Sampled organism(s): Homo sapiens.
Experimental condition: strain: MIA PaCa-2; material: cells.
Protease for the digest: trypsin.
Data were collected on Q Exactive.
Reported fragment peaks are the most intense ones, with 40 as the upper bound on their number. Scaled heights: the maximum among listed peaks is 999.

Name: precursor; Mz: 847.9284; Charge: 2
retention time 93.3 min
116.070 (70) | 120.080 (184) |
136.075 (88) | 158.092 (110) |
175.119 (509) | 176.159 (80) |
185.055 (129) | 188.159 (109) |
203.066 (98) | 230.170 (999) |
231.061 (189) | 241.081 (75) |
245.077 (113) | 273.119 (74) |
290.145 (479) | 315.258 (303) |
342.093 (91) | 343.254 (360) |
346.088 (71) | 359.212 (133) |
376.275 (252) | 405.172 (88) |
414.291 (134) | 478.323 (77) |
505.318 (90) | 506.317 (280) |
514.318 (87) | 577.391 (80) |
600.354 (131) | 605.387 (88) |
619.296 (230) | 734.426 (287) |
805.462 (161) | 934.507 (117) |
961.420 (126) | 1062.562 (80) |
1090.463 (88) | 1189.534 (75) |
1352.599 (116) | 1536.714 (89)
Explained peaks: 136.075: imm(Y) | 158.092: y1-NH3+ | 175.119: y1+ | 203.066: internal DD-CO | 230.170: cleaved tag | 231.061: internal DD | 245.077: internal ED | 273.119: y2-NH3+ | 290.145: y2+ | 315.258: a1+ | 343.254: b1+ | 405.172: y3+ | 478.323: a2+ | 506.317: b2+ | 577.391: a3+ | 605.387: b3+ | 734.426: b4+ | 805.462: b5+ | 934.507: b6+ | 961.420: y8+ | 1062.562: b7+ | 1090.463: y9+ | 1189.534: y10+ | 1352.599: y11+
Best match: (+229.16)-IYVEAEQVEDDR, 0.99
Modifications: a TMT 6/10/11-plex tag on the N-terminus | Molecular formula: C70[13C]4H116N17[15N]O27 | Calculated mass: 1693.8362 Da | Intensity explained: 72% | Backbone bonds with an ion: 10 of 11 | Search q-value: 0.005 | Source protein: Puromycin-sensitive aminopeptidase (NPEPPS, P55786) | Residues: 506-517 | Neutral mass: 1693.842 Da | Cleavage: one end was not made by the enzyme | Order not fixed by the main ion series: V8-E9